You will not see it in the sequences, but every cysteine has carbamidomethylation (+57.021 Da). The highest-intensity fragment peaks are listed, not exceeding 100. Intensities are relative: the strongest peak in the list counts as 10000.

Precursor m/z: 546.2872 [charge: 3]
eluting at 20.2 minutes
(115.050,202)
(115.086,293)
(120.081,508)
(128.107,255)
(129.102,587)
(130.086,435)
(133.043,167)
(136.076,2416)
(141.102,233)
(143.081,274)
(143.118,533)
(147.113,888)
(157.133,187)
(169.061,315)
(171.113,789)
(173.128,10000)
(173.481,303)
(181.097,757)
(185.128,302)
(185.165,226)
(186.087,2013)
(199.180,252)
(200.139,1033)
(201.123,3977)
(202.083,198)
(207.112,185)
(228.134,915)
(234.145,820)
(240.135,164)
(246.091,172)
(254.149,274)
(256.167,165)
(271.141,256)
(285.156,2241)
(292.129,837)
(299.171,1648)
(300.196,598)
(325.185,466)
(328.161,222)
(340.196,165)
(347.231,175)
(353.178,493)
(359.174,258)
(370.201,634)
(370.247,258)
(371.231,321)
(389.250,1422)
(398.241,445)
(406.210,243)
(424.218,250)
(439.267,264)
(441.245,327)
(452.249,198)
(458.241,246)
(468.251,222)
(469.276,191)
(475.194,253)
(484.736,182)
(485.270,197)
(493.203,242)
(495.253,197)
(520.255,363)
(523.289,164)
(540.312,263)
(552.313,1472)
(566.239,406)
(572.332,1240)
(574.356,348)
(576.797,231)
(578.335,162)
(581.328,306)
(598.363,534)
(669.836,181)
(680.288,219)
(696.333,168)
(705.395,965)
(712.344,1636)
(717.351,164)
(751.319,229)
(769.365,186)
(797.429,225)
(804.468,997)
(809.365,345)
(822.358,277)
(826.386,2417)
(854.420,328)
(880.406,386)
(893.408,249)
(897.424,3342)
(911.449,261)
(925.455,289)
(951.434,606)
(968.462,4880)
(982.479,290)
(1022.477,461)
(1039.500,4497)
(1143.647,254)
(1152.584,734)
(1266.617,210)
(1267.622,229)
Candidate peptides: {"SLVANLAAANCYK[GG]K": 0.99}
Modified residues: a diglycine remnant of ubiquitin on K13 | Formula: C70H117N21O22S | Theoretical neutral mass: 1635.8403 Da | Cleavages seen: 12 of 13 | Protein: Adenosine kinase (Adk, P55264) | Order taken from the database: S1-L2
Peak assignments: 115.086 -> int AA-CO, 129.102 -> y1-H2O, 130.086 -> y1-NH3, 133.043 -> immonium C(cam), 136.076 -> immonium Y, 143.081 -> int AA, 143.118 -> int VA-CO, 147.113 -> y1, 157.133 -> int LA-CO, 171.113 -> int VA, 173.128 -> a2, 185.128 -> int LA, 186.087 -> int AN, 200.139 -> int NL-CO, 201.123 -> b2, 228.134 -> int NL, 256.167 -> int LAA, 285.156 -> int VAN, 299.171 -> int ANL, 300.196 -> b3, 328.161 -> int AAAN, 371.231 -> b4, 389.250 -> y2, 398.241 -> int LVAN, 406.210 -> int YK[GG], 468.251 -> b5-NH3, 484.736 -> y7++, 485.270 -> b5, 520.255 -> y8++, 552.313 -> y3, 566.239 -> int CYK[GG], 576.797 -> y9++, 581.328 -> b6-NH3, 598.363 -> b6, 712.344 -> y4, 809.365 -> y5-NH3, 826.386 -> y5, 880.406 -> y6-NH3, 897.424 -> y6, 951.434 -> y7-NH3, 968.462 -> y7, 1022.477 -> y8-NH3, 1039.500 -> y8, 1152.584 -> y9, 1266.617 -> y10, 1267.622 -> y10 iso1

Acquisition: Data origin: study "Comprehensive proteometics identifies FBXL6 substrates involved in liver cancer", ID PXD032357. Sampled organism(s): Mus musculus. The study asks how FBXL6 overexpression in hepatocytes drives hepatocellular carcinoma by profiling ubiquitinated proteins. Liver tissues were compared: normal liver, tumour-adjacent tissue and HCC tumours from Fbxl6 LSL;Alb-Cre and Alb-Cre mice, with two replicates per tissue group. Conditions of this sample: material: liver tissue; health: normal tissue. The digesting enzyme was trypsin. Mass spectrometer Orbitrap Fusion, fragmentation HCD.